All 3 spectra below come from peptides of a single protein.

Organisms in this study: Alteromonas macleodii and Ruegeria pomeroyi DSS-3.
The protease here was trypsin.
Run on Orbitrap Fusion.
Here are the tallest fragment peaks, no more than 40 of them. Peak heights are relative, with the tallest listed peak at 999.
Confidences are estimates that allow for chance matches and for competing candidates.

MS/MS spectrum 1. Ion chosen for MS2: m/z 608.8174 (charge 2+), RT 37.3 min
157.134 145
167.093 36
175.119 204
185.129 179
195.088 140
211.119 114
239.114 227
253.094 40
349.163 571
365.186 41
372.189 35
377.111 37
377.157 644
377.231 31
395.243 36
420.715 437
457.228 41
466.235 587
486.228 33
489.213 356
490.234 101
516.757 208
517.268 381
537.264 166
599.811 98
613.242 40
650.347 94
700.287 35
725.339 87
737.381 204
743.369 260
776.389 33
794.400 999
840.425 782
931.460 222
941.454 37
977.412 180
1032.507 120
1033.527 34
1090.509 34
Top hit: ALTHGSISSSTR (prob. 0.99)
Fragment assignments:
157.13: a2
167.09: int(HG-CO)
175.12: y1
185.13: b2
195.09: int(HG)
211.12: int(TH-CO)
239.11: int(TH)
457.23: y9-H2O++
466.24: y9++
516.76: y10++
537.26: y5
599.81: precursor-H2O++
650.35: y6
737.38: y7
776.39: y8-H2O
794.40: y8
931.46: y9
1032.51: y10
Likely also present: KIHDSAMASMK, 2+, precursor 609.80. Ions: y3 365.19, b9 941.45, y9 977.41, y10 1090.51

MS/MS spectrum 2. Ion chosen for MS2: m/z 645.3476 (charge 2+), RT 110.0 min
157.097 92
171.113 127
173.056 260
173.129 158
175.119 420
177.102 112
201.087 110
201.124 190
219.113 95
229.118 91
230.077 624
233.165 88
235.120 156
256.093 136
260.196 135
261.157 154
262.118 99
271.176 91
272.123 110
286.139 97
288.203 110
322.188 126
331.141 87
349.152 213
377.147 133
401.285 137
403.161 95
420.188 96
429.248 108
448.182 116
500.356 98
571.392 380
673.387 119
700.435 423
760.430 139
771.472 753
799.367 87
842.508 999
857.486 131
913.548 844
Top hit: DGGFAAAEAVILR (prob. 0.99)
Fragment assignments:
171.11: int(AV)
173.06: b2
175.12: y1
201.09: int(AE)
219.11: int(FA)
230.08: b3
262.12: int(GGF)
271.18: y2-NH3
272.12: int(AAE)
288.20: y2
349.15: a4
377.15: b4
401.29: y3
420.19: a5
448.18: b5
500.36: y4
571.39: y5
700.44: y6
771.47: y7
842.51: y8
913.55: y9

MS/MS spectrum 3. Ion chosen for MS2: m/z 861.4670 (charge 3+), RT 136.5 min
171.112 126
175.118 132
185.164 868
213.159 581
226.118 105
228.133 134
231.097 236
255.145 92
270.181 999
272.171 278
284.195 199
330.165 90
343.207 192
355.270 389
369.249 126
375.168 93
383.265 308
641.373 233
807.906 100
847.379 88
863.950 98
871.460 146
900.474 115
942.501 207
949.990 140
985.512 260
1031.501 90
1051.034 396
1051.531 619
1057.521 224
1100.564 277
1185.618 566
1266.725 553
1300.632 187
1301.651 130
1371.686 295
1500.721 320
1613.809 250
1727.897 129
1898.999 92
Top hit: VLGLVMATALLEADKDATEGQLAPR (prob. 0.99)
Fragment assignments:
171.11: int(LG)
175.12: y1
185.16: a2
213.16: b2
231.10: int(TE)
255.15: y2-NH3
270.18: b3
272.17: y2
284.20: int(LGL)
343.21: y3
355.27: a4
375.17: int(MATA)
383.27: b4
641.37: y6
863.95: y16++
871.46: y8
942.50: y9
949.99: y18++
985.51: y19++
1051.03: y20++
1051.53: y20++ 13C
1057.52: y10
1100.56: y21++
1185.62: y11
1300.63: y12
1371.69: y13
1500.72: y14
1613.81: y15

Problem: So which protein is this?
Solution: Ribonuclease 3 (rnc, Q5LNK5, Ruegeria pomeroyi).

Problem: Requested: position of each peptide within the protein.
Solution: ALTHGSISSSTR (27-38), VLGLVMATALLEADKDATEGQLAPR (51-75), DGGFAAAEAVILR (130-142).

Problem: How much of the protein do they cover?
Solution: Coverage = 50/225 residues = 22%.